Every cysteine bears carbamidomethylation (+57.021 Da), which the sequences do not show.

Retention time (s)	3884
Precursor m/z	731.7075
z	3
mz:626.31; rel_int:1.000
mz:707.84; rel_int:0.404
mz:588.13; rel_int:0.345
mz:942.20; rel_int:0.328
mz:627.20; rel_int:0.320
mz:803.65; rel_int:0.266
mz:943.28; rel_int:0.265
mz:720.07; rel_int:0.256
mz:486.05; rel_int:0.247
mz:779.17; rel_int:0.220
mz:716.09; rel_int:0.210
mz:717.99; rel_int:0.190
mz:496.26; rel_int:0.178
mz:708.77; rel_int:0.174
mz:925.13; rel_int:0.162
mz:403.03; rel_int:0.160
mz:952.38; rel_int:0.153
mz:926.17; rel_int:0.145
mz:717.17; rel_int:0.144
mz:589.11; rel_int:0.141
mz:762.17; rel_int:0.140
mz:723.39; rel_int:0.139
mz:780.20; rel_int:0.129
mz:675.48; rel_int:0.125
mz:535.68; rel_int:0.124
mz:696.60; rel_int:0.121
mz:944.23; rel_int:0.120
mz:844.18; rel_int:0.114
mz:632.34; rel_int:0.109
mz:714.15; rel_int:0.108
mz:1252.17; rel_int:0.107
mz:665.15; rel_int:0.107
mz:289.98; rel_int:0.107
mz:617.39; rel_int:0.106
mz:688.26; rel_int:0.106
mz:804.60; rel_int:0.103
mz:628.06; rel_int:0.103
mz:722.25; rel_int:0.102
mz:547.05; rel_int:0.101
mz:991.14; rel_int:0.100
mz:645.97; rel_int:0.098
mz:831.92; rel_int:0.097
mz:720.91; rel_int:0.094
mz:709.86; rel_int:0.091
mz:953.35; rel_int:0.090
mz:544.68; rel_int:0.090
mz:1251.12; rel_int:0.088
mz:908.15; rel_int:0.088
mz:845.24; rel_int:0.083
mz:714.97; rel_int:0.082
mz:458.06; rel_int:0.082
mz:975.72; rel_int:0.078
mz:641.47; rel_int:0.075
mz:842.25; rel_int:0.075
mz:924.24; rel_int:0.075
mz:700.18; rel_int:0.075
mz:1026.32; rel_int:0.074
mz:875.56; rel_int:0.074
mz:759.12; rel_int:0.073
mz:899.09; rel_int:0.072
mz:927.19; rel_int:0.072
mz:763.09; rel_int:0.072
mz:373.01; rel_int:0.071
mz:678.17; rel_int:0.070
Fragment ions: 289.98 [y2 +DR] | 403.03 [y3 +L] | 588.13 [y5 +GQ] | 716.09 [y6 +Q] | 844.18 [y7 +Q] | 991.14 [y8 +F] | 496.26 [y8++] | 626.31 [y10++ +PY] | 707.84 [y11++ +Y] | 779.17 [b8] | 942.20 [b9 +Y] | 831.92 [b15++] | 952.38 [b17++ +QL] | 762.17 [b8-NH3] | 924.24 [b9-H2O] | 803.65 [b14++ or y13-H2O++] | 589.11 [y5 isotope] | 763.09 [b8-NH3 isotope] | 780.20 [b8 isotope]
Leading candidate: QIGVNGPIYPYFQQGQLDR, 90%
Modified residues: none; Elemental formula: C100H149N27O29; Bonds covered: 9 of 18; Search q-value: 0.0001; Observed mass: 2192.101 Da; Order not fixed by the main ion series: Q1-I8, P10-Y11, D18-R19

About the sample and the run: Cleaved with trypsin. The experiment used CID for fragmentation. Fragments were measured at unit resolution, so match them within 0.5 m/z.